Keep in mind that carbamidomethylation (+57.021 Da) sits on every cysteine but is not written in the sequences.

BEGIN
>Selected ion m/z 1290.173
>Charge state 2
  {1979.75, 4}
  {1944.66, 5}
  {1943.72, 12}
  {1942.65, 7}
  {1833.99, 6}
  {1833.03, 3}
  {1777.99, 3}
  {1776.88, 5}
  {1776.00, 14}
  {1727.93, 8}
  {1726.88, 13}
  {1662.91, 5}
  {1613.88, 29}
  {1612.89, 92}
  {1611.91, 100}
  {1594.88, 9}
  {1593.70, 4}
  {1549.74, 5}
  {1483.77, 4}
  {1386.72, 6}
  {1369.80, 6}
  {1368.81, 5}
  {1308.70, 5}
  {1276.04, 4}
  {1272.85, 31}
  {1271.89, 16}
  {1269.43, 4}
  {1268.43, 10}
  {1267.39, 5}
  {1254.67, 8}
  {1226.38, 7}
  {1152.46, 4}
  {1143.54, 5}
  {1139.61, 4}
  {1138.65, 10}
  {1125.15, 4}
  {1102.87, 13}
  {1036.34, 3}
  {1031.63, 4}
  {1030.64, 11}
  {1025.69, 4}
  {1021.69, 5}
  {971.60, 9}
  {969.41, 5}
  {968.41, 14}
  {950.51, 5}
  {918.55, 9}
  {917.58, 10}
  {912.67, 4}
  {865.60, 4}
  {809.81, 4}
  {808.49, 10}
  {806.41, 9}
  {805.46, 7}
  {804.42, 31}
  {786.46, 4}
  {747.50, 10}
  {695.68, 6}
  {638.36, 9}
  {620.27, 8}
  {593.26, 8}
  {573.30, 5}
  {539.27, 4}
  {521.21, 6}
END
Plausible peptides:
  EFVYVSQDPKDQLLLGPAYATPK (0.99)
PTMs: none; Monoisotopic mass: 2578.3319 Da; Bond coverage: 11 of 22; Neutral mass: 2578.331 Da; Stretches of unproven order: E1-V3, S6-Q7, P9-K10, Q12-L13, P17-K23
Marked peaks: 521.21 = b(4)-18; 539.27 = b(4); 620.27 = b(5)-18; 638.36 = b(5); 747.50 = y(7); 786.46 = y(8)-18; 804.42 = y(8); 805.46 = y(8)+i; 806.41 = y(15)^2; 917.58 = y(9); 950.51 = b(8)-18; 968.41 = b(8); 969.41 = b(8)+i; 971.60 = y(18)^2; 1030.64 = y(10); 1031.63 = y(10)+i; 1102.87 = y(20)^2; 1254.67 = y(12)-17; 1271.89 = y(12); 1308.70 = b(11); 1368.81 = y(13)-18; 1369.80 = y(13)-17; 1386.72 = y(13); 1549.74 = b(13); 1594.88 = y(15)-17; 1611.91 = y(15); 1612.89 = y(15)+i; 1662.91 = b(14); 1726.88 = y(16); 1727.93 = y(16)+i; 1776.00 = b(15); 1776.88 = b(15)+i; 1833.03 = b(16)

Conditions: Derived from Magallana gigas. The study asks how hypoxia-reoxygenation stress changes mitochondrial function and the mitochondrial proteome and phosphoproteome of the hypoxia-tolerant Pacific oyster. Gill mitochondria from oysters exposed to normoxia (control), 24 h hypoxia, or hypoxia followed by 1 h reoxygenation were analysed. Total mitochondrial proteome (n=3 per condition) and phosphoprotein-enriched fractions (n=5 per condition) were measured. The sample: material: gill mitochondria; extract: phosphoprotein-enriched mitochondrial proteins. Proteins were digested with trypsin. Low-resolution MS/MS; allow 0.5 m/z on fragment masses.